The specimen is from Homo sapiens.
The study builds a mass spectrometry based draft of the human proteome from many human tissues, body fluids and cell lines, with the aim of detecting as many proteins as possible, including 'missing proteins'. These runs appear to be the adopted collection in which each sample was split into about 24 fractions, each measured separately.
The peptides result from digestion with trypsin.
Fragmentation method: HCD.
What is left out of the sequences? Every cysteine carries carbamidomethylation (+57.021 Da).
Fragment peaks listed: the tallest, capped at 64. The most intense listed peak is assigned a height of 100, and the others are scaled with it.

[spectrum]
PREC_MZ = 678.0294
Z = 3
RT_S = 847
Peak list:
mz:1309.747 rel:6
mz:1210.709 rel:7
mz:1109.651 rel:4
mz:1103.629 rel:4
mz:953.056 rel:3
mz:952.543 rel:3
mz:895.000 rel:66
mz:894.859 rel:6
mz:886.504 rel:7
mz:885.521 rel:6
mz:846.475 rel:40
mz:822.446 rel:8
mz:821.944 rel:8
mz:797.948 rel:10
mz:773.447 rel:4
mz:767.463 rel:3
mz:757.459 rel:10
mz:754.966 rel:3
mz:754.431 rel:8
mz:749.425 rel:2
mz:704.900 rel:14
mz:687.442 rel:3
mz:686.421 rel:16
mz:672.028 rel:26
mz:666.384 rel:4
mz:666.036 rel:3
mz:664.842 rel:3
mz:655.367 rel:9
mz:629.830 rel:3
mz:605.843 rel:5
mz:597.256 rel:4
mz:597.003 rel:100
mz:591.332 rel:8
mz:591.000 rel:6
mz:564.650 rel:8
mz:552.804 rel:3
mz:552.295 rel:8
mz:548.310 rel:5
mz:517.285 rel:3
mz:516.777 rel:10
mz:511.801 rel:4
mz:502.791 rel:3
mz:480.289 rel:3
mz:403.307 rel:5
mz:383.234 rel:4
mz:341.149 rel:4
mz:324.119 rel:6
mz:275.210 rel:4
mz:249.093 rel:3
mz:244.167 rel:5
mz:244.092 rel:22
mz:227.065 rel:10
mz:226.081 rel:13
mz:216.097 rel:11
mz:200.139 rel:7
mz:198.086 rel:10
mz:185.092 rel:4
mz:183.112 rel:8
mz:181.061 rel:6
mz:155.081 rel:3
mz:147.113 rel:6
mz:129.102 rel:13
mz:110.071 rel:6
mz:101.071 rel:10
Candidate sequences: {"QDPPSVVVTSHQAPGEKKK": "almost certain, 99%"}
Mods: none
Elemental formula: C88H146N26O29
Backbone bonds with an ion: 13 of 18
Species: Homo sapiens
Identified fragments: 101.071 -> a1, 110.071 -> imm H, 129.102 -> y1-H2O, 147.113 -> y1, 155.081 -> internal-PG, 185.092 -> internal-PS, 216.097 -> a2, 226.081 -> b2-H2O, 227.065 -> b2-NH3, 244.092 -> b2, 275.210 -> y2, 324.119 -> b3-NH3, 341.149 -> b3, 403.307 -> y3, 502.791 -> y9-H2O++, 597.003 -> y17+++, 655.367 -> y12++, 664.842 -> b13-H2O++, 672.028 -> precursor-H2O+++, 686.421 -> y6, 704.900 -> y13++, 754.431 -> y14++, 757.459 -> y7, 797.948 -> y15++, 822.446 -> b8, 846.475 -> y16++, 885.521 -> y8, 886.504 -> y17-NH3++, 895.000 -> y17++, 1309.747 -> y12